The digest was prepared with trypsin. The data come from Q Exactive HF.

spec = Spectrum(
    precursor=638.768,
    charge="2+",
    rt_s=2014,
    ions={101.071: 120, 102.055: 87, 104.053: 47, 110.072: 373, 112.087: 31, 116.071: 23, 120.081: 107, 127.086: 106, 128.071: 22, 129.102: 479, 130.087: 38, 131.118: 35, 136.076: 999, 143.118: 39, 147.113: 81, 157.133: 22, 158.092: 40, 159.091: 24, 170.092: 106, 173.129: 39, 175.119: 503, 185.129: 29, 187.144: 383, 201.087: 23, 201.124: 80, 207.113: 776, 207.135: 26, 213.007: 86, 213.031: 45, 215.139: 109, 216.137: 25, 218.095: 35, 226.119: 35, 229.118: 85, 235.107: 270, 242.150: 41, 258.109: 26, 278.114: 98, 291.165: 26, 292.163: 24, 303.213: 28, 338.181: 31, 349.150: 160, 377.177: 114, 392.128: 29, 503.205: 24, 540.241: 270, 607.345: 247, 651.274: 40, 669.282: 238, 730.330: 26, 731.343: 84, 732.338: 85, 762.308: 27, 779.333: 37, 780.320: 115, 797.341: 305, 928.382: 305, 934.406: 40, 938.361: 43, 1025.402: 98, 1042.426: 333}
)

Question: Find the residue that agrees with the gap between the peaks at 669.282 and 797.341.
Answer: For a gap of 128.059, the match is glutamine (Q), with residue mass 128.059.

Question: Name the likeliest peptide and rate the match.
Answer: AYNMQEYSDR 0.99

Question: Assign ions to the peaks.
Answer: Q immonium (101.071), E immonium (102.055), M immonium (104.053), R-17 immonium (112.087), Y immonium (136.076), y1-17 (158.092), y1 (175.119), a2 (207.113), b2 (235.107), internal QE (258.109), internal YN (278.114), b3 (349.150), y3 (377.177), y4 (540.241), y5-18 (651.274), y5 (669.282), y6-18 (779.333), y6-17 (780.320), y6 (797.341), y7 (928.382), y8-17 (1025.402), y8 (1042.426)

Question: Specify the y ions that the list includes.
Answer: y1, y3, y4, y5, y6, y7 and y8.

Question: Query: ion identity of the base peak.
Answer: m/z 136.076 is Y immonium: the immonium ion of tyrosine.